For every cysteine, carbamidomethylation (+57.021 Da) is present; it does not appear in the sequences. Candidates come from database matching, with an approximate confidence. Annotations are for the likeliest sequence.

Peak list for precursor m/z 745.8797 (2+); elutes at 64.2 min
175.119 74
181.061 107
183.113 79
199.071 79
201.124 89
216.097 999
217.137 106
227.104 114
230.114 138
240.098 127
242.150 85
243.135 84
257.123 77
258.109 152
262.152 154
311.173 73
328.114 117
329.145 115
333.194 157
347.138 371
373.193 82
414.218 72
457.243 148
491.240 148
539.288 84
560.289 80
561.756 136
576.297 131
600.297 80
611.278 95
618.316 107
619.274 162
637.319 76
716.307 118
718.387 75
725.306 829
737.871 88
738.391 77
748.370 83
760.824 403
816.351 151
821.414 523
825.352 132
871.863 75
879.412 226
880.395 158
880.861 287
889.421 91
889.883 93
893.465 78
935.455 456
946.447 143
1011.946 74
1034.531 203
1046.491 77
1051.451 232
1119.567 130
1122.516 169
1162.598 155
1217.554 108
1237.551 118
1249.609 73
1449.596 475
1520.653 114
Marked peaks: y1 175.12; y2 262.15; y5 611.28; y7 821.41; y8 935.46; y9 1034.53; y10 1162.60; b2 201.12; b4 457.24; y11-NH3++ 637.32; b2-H2O 183.11; b3-H2O 311.17; b5-NH3 539.29
Best candidate: VTQQVNPIFSDSR
Match probability: 0.99
Modifications: none
Calculated monoisotopic mass: 1489.7525 Da
Mass error: -5.1 ppm
Intensity explained: 21%
Cleavages seen: 8 of 12
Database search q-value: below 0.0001
Neutral mass: 1489.745 Da
Residues the ladder does not order: V1-T2, P7-I8, F9-D11

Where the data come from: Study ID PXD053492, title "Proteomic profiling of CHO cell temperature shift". The sample originates from Cricetulus griseus. Conditions of this sample: strain: CHO-K1 (monoclonal antibody producing); material: cells; medium: SFM-II; treatment: 37 °C (no shift). The proteins had been digested by trypsin. Note that the data were acquired on Orbitrap Eclipse with HCD fragmentation.